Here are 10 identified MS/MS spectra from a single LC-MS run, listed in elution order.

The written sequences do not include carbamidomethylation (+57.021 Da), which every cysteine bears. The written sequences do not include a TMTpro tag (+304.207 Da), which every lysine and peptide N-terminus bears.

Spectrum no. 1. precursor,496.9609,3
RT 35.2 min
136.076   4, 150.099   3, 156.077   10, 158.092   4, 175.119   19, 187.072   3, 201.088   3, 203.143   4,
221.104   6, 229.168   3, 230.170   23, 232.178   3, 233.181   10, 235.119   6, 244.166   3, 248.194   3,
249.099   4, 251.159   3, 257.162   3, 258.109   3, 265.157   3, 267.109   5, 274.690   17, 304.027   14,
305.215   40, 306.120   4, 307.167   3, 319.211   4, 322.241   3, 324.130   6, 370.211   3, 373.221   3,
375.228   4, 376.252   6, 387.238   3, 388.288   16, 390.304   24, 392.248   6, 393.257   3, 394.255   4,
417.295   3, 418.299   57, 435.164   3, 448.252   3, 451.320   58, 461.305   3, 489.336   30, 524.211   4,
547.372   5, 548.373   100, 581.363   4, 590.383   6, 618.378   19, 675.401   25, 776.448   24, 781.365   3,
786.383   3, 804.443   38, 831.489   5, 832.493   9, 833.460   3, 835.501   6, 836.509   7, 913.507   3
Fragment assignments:
| m/z | ion |
|---|---|
| 451.320 | y1 +K |
| 548.373 | y2 +P |
| 274.690 | y2^2 |
| 418.299 | b1 +I |
| 489.336 | b2 +A |
| 618.378 | b3 +E |
| 675.401 | b4 +G |
| 804.443 | b5 +E |
| 390.304 | a1 |
| 590.383 | a3 |
| 776.448 | a5 |
| 187.072 | int(EG) |
| 201.088 | int(AE) |
| 235.119 | int(HP) |
| 249.099 | int(EH-18) |
| 258.109 | int(AEG) |
| 267.109 | int(EH) |
| 306.120 | int(GEH-18) |
| 324.130 | int(GEH) |
| 305.215 | whole tag |
Rank 1: IAEGEHPK
Probability correct: 99%
PTMs: only the fixed ones
Precursor error: +1.0 ppm
Protein's organism: Rattus norvegicus

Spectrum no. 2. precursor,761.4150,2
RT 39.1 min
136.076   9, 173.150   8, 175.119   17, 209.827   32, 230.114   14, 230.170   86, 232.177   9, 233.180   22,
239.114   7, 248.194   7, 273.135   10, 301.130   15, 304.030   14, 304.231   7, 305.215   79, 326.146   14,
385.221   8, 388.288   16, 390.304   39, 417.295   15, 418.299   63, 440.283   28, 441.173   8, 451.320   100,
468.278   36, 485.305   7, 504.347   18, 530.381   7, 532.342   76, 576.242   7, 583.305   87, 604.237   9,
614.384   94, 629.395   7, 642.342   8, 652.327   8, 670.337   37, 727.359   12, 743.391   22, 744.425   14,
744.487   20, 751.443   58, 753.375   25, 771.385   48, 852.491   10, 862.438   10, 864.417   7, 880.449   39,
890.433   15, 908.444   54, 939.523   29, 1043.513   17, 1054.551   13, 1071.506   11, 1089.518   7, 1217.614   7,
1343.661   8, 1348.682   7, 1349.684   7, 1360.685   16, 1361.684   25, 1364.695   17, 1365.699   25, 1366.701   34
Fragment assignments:
| m/z | ion |
|---|---|
| 451.320 | y1 +K |
| 614.384 | y2 +Y |
| 751.443 | y3 +H |
| 852.491 | y4 +T |
| 939.523 | y5 +S |
| 1054.551 | y6 +D |
| 468.278 | b1 +Y |
| 583.305 | b2 +D |
| 670.337 | b3 +S |
| 771.385 | b4 +T |
| 908.444 | b5 +H |
| 1071.506 | b6 +Y |
| 652.327 | b3-18 |
| 753.375 | b4-18 |
| 890.433 | b5-18 |
| 440.283 | a1 |
| 642.342 | a3 |
| 743.391 | a4 |
| 880.449 | a5 |
| 1043.513 | a6 |
| 239.114 | int(TH) |
| 273.135 | int(HY-28) |
| 301.130 | int(HY) |
| 326.146 | int(STH) |
| 441.173 | int(DSTH) |
| 136.076 | Imm-Y |
| 305.215 | whole tag |
Rank 1: YDSTHYK
Probability correct: 99%
PTMs: only the fixed ones
Precursor error: +2.2 ppm
Protein's organism: Rattus norvegicus

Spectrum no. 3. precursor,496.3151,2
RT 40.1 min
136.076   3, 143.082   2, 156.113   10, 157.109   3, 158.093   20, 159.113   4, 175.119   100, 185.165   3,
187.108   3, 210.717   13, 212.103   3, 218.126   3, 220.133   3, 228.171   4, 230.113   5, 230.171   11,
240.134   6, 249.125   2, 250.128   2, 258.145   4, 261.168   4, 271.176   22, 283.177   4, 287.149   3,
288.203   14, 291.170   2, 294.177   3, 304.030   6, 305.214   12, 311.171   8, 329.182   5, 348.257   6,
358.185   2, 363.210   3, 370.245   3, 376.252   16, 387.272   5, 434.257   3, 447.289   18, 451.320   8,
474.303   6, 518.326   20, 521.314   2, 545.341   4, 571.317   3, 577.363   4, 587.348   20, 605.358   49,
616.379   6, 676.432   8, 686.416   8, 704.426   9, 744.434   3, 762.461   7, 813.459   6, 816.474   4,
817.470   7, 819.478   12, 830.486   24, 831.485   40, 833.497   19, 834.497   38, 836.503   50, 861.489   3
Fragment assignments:
| m/z | ion |
|---|---|
| 175.119 | y1 +R |
| 288.203 | y2 +L |
| 387.272 | y3 +V |
| 474.303 | y4 +S |
| 545.341 | y5 +A |
| 616.379 | y6 +A |
| 376.252 | b1 +A |
| 447.289 | b2 +A |
| 518.326 | b3 +A |
| 605.358 | b4 +S |
| 704.426 | b5 +V |
| 157.109 | y1-18 |
| 158.093 | y1-17 |
| 271.176 | y2-17 |
| 370.245 | y3-17 |
| 587.348 | b4-18 |
| 686.416 | b5-18 |
| 348.257 | a1 |
| 577.363 | a4 |
| 676.432 | a5 |
| 143.082 | int(AA) |
| 159.113 | int(SV-28) |
| 187.108 | int(SV) |
| 212.103 | int(AAS-18) |
| 230.113 | int(AAS) |
| 240.134 | int(ASV-18) |
| 258.145 | int(ASV) |
| 329.182 | int(AASV) |
| 305.214 | whole tag |
Rank 1: AAASVLR
Probability correct: 99%
PTMs: only the fixed ones
Precursor error: +1.0 ppm
Protein's organism: Rattus norvegicus

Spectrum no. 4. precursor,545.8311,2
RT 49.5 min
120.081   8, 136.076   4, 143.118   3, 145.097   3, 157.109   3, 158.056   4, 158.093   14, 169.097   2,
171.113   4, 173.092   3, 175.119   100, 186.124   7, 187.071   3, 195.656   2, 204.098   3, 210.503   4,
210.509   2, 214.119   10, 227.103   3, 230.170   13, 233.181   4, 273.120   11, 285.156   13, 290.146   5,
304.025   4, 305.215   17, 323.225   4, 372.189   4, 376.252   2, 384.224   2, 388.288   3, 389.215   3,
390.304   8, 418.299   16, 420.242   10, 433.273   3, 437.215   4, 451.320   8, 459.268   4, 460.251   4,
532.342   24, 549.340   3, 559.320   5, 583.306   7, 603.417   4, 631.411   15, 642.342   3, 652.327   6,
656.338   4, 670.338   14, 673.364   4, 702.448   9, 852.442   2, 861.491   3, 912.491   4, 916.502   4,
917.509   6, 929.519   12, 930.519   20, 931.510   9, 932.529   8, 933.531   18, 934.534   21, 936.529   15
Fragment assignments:
| m/z | ion |
|---|---|
| 175.119 | y1 +R |
| 290.146 | y2 +D |
| 389.215 | y3 +V |
| 460.251 | y4 +A |
| 559.320 | y5 +V |
| 673.364 | y6 +N |
| 418.299 | b1 +I |
| 532.342 | b2 +N |
| 631.411 | b3 +V |
| 702.448 | b4 +A |
| 157.109 | y1-18 |
| 158.093 | y1-17 |
| 273.120 | y2-17 |
| 372.189 | y3-17 |
| 656.338 | y6-17 |
| 390.304 | a1 |
| 603.417 | a3 |
| 143.118 | int(VA-28) |
| 171.113 | int(VA) |
| 186.124 | int(NV-28) |
| 214.119 | int(NV) |
| 285.156 | int(NVA) |
| 384.224 | int(NVAV) |
| 305.215 | whole tag |
Rank 1: INVAVDR
Probability correct: 99%
PTMs: only the fixed ones
Precursor error: +0.9 ppm
Protein's organism: Rattus norvegicus

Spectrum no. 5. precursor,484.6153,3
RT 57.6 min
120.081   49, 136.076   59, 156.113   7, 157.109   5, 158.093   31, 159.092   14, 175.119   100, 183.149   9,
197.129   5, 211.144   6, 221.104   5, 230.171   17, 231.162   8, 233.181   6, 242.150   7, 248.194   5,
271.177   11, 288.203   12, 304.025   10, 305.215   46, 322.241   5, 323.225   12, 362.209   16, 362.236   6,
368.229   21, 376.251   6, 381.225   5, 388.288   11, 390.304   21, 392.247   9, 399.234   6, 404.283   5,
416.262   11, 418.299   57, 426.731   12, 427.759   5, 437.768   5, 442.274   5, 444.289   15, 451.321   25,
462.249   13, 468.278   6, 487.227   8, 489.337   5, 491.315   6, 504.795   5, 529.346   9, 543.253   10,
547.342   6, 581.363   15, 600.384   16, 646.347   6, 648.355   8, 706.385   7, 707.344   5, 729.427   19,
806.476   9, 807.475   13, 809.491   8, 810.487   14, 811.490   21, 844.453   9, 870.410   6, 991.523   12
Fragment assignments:
| m/z | ion |
|---|---|
| 175.119 | y1 +R |
| 288.203 | y2 +L |
| 416.262 | y3 +Q |
| 529.346 | y4 +I |
| 600.384 | y5 +A |
| 729.427 | y6 +E |
| 844.453 | y7 +D |
| 991.523 | y8 +F |
| 231.162 | b1^2 +R |
| 362.209 | b3^2 +FD |
| 426.731 | b4^2 +E |
| 462.249 | b5^2 +A |
| 157.109 | y1-18 |
| 158.093 | y1-17 |
| 271.177 | y2-17 |
| 399.234 | y3-17 |
| 706.385 | b3-17 |
| 120.081 | Imm-F |
| 305.215 | whole tag |
Rank 1: RFDEAIQLR
Probability correct: 99%
PTMs: only the fixed ones
Precursor error: +1.6 ppm
Protein's organism: Rattus norvegicus

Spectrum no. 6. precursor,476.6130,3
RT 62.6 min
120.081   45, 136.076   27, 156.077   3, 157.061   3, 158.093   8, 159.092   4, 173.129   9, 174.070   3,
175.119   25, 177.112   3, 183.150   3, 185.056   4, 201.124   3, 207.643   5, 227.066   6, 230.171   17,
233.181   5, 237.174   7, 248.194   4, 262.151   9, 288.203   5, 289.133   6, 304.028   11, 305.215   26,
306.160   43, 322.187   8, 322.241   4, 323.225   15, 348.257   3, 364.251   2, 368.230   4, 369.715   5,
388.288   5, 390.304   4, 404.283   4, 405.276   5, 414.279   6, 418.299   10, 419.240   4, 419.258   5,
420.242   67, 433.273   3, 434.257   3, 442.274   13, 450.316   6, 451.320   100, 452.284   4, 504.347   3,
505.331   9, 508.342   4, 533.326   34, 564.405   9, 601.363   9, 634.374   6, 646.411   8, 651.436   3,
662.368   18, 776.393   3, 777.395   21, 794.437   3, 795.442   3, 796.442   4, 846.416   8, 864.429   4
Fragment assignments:
| m/z | ion |
|---|---|
| 451.320 | y1 +K |
| 564.405 | y2 +I |
| 651.436 | y3 +S |
| 420.242 | b1 +D |
| 533.326 | b2 +I |
| 662.368 | b3 +E |
| 777.395 | b4 +D |
| 864.429 | b5 +S |
| 846.416 | b5-18 |
| 505.331 | a2 |
| 634.374 | a3 |
| 305.215 | whole tag |
Rank 1: DIEDSIK
Probability correct: 98%
PTMs: only the fixed ones
Precursor error: +0.5 ppm
Protein's organism: Rattus norvegicus

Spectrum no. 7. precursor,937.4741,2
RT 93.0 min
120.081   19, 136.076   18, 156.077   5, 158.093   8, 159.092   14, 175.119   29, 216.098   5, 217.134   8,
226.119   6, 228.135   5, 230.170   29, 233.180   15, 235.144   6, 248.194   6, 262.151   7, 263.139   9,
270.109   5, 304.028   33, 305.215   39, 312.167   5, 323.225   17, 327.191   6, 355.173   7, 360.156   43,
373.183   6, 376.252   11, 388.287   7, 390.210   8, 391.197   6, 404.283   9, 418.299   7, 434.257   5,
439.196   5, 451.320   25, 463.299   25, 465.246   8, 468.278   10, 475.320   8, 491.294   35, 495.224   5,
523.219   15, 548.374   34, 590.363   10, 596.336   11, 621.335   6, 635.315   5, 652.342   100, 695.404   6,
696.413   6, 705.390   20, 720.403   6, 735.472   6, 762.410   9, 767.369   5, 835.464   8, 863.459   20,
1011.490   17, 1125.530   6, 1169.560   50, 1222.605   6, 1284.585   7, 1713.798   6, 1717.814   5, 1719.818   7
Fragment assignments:
| m/z | ion |
|---|---|
| 175.119 | y1 +R |
| 262.151 | y2 +S |
| 390.210 | y3 +Q |
| 652.342 | y5 +YV |
| 767.369 | y6 +D |
| 1011.490 | y8 +PF |
| 1169.560 | y10 +GT |
| 1284.585 | y11 +D |
| 491.294 | b1 +W |
| 590.363 | b2 +V |
| 705.390 | b3 +D |
| 762.410 | b4 +G |
| 863.459 | b5 +T |
| 1222.605 | b8 +PFD |
| 158.093 | y1-17 |
| 373.183 | y3-17 |
| 635.315 | y5-17 |
| 463.299 | a1 |
| 835.464 | a5 |
| 216.098 | int(QS) |
| 228.135 | int(VQ) |
| 235.144 | int(YV-28) |
| 263.139 | int(YV) |
| 360.156 | int(PFD) |
| 391.197 | int(YVQ) |
| 523.219 | int(PFDY) |
| 120.081 | Imm-F |
| 136.076 | Imm-Y |
| 159.092 | Imm-W |
| 305.215 | whole tag |
Rank 1: WVDGTPFDYVQSR
Probability correct: 99%
PTMs: only the fixed ones
Precursor error: +0.3 ppm
Protein's organism: Rattus norvegicus

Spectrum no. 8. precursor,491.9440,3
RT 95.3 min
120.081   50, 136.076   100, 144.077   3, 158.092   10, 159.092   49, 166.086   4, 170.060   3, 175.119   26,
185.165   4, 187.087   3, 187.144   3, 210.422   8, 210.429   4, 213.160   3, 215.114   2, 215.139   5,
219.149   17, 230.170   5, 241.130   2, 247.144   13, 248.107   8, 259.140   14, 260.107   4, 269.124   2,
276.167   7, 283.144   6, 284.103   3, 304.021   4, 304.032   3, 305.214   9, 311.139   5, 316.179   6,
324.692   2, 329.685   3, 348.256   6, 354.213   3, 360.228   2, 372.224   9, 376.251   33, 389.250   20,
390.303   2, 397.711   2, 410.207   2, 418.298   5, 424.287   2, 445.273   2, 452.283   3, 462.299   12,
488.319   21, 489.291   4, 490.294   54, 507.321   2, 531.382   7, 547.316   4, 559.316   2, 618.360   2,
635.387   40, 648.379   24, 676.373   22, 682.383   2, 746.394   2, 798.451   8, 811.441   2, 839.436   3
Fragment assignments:
| m/z | ion |
|---|---|
| 175.119 | y1 +R |
| 276.167 | y2 +T |
| 389.250 | y3 +L |
| 488.319 | y4 +V |
| 635.387 | y5 +F |
| 798.451 | y6 +Y |
| 376.251 | b1 +A |
| 490.294 | b2 +N |
| 676.373 | b3 +W |
| 839.436 | b4 +Y |
| 158.092 | y1-17 |
| 259.140 | y2-17 |
| 372.224 | y3-17 |
| 618.360 | y5-17 |
| 348.256 | a1 |
| 462.299 | a2 |
| 648.379 | a3 |
| 811.441 | a4 |
| 185.165 | int(VL-28) |
| 187.144 | int(LT-28) |
| 213.160 | int(VL) |
| 215.139 | int(LT) |
| 219.149 | int(FV-28) |
| 247.144 | int(FV) |
| 283.144 | int(YF-28) |
| 311.139 | int(YF) |
| 360.228 | int(FVL) |
| 410.207 | int(YFV) |
| 120.081 | Imm-F |
| 136.076 | Imm-Y |
| 159.092 | Imm-W |
| 305.214 | whole tag |
Rank 1: ANWYFVLTR
Probability correct: 99%
PTMs: only the fixed ones
Precursor error: +0.1 ppm
Protein's organism: Rattus norvegicus

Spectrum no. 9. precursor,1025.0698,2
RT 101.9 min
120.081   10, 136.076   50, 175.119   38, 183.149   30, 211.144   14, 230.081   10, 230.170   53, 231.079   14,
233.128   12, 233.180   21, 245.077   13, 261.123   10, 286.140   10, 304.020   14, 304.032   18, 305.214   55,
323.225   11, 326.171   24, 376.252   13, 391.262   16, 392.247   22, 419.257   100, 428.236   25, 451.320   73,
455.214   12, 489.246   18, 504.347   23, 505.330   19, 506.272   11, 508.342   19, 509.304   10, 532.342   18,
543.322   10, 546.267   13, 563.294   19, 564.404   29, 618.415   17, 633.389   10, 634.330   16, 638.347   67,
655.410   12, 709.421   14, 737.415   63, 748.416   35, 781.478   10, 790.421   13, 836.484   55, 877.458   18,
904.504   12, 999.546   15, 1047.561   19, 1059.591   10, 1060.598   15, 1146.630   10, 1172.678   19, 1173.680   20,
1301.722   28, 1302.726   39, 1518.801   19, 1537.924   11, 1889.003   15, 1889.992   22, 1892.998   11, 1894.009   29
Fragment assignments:
| m/z | ion |
|---|---|
| 175.119 | y1 +R |
| 506.272 | y4 +PYA |
| 563.294 | y5 +G |
| 634.330 | y6 +A |
| 790.421 | y8 +GV |
| 1059.591 | y11 +GVL |
| 1172.678 | y12 +L |
| 1301.722 | y13 +E |
| 419.257 | b1 +N |
| 532.342 | b2 +I |
| 633.389 | b3 +T |
| 748.416 | b4 +D |
| 877.458 | b5 +E |
| 1047.561 | b7 +LG |
| 1146.630 | b8 +V |
| 489.246 | y4-17 |
| 546.267 | y5-17 |
| 391.262 | a1 |
| 504.347 | a2 |
| 136.076 | Imm-Y |
| 305.214 | whole tag |
| 1173.680 | y12 isotope |
| 1302.726 | y13 isotope |
Rank 1: NITDELGVLGVAGPYAR
Probability correct: 99%
PTMs: only the fixed ones
Precursor error: +1.1 ppm
Protein's organism: Rattus norvegicus

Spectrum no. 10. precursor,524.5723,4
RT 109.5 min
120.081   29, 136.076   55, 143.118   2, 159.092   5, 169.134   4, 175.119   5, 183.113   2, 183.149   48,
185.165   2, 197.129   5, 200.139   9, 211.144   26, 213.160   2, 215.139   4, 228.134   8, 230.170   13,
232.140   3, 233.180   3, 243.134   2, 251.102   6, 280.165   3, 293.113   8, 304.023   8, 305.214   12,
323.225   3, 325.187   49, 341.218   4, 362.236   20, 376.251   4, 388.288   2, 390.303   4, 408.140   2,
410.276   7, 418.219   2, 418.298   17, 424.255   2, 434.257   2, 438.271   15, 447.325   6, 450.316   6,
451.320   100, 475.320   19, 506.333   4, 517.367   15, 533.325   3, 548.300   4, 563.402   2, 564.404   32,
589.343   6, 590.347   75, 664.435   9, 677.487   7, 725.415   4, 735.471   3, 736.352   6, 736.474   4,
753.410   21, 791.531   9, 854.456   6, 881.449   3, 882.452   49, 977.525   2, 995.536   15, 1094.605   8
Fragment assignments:
| m/z | ion |
|---|---|
| 451.320 | y1 +K |
| 564.404 | y2 +I |
| 677.487 | y3 +L |
| 791.531 | y4 +N |
| 362.236 | b1 +G |
| 475.320 | b2 +I |
| 590.347 | b3 +D |
| 753.410 | b4 +Y |
| 882.452 | b5 +E |
| 995.536 | b6 +I |
| 1094.605 | b7 +V |
| 977.525 | b6-18 |
| 447.325 | a2 |
| 725.415 | a4 |
| 854.456 | a5 |
| 169.134 | int(VP-28) |
| 183.149 | int(PI-28) |
| 185.165 | int(IV-28) |
| 197.129 | int(VP) |
| 200.139 | int(IN-28) |
| 211.144 | int(PI) |
| 213.160 | int(IV) |
| 215.139 | int(EI-28) |
| 228.134 | int(IN) |
| 243.134 | int(EI) |
| 293.113 | int(YE) |
| 325.187 | int(PIN) |
| 341.218 | int(INL) |
| 408.140 | int(DYE) |
| 424.255 | int(VPIN) |
| 438.271 | int(PINL) |
| 136.076 | Imm-Y |
| 305.214 | whole tag |
Rank 1: GIDYEIVPINLIK
Probability correct: 99%
PTMs: only the fixed ones
Precursor error: +0.7 ppm
Protein's organism: Rattus norvegicus

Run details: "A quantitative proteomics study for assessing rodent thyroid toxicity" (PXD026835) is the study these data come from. Material from Rattus norvegicus was analysed. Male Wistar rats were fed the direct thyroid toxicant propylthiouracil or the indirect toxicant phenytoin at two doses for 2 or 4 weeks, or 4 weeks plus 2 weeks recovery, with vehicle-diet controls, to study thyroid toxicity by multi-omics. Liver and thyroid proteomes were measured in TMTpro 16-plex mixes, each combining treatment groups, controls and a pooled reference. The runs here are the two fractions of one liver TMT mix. Tissue lysed in RIPA buffer with inhibitors; SP3 digestion with trypsin; TMTpro 16-plex labelling; two fractions; nano-LC (UltiMate 3000, NanoMate ESI) on Q Exactive HF, top-15 data-dependent acquisition. Sample conditions: strain: Wistar (RjHan:WI), male; material: liver; fraction: 1. Digest: trypsin. The mass spectrometer used was Q Exactive HF, with HCD as the fragmentation method.